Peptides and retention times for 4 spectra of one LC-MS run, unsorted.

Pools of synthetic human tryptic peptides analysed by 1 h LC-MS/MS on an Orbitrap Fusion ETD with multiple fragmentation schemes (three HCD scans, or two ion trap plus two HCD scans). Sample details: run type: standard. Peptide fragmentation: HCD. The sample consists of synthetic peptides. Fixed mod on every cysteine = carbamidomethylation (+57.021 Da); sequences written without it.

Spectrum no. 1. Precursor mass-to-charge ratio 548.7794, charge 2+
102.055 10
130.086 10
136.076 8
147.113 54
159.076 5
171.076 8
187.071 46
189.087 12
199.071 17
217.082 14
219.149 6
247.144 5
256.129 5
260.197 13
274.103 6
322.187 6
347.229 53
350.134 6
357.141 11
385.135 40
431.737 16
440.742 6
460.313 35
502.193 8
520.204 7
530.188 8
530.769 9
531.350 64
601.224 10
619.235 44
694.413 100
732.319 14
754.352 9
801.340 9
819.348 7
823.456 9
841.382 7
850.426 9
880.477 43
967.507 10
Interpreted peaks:
102.055	a1
130.086	y1-NH3
136.076	immonium Y
147.113	y1
159.076	internal GE-CO
187.071	internal GE
189.087	a2
199.071	b2-H2O
217.082	b2
260.197	y2
274.103	b3
347.229	y3
350.134	internal GEY
385.135	b4-H2O
431.737	y8-H2O++
440.742	y8++
460.313	y4
531.350	y5
619.235	b6-H2O
694.413	y6
732.319	b7-H2O
819.348	b8-H2O
823.456	y7
880.477	y8
967.507	y9
Top hit: ESGEYAISIK
Confidence: 0.99
Also possible: nothing close
Recorded at 28.6 min

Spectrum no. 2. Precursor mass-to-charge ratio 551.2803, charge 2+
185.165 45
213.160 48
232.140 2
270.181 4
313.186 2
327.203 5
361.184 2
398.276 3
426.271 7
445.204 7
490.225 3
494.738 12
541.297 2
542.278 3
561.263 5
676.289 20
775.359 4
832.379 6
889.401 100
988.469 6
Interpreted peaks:
185.165	a2
213.160	b2
232.140	y2
270.181	b3
313.186	internal VGGV
327.203	b4
361.184	y3
398.276	a5
426.271	b5
445.204	y9++
490.225	y4
494.738	y10++
541.297	b6
542.278	p-H2O++
561.263	y5
676.289	y6
775.359	y7
832.379	y8
889.401	y9
988.469	y10
Top hit: IVGGVDAEEGR
Confidence: 0.99
Also possible: nothing close
Recorded at 21.2 min

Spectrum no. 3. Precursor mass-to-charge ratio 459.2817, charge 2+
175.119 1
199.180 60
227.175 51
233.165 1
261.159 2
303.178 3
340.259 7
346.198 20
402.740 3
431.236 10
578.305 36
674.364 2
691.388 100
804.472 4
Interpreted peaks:
175.119	y1
199.180	a2
227.175	b2
233.165	internal IF-CO
261.159	internal IF
303.178	y2
340.259	b3
346.198	y5++
402.740	y6++
431.236	y3
578.305	y4
674.364	y5-NH3
691.388	y5
804.472	y6
Top hit: LIIFQQR
Confidence: 0.99
Also possible: nothing close
Recorded at 37.0 min

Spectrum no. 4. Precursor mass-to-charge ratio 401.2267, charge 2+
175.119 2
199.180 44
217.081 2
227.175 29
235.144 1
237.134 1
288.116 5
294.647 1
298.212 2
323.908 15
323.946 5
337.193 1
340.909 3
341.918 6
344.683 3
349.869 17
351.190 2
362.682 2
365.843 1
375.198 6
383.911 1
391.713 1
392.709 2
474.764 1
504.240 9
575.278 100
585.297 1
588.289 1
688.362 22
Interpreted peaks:
175.119	y1
199.180	a2
227.175	b2
298.212	b3
344.683	y6++
375.198	y3
392.709	p-NH3++
504.240	y4
575.278	y5
688.362	y6
Top hit: ILAEAER
Confidence: 0.98
Also possible: nothing close
Recorded at 19.4 min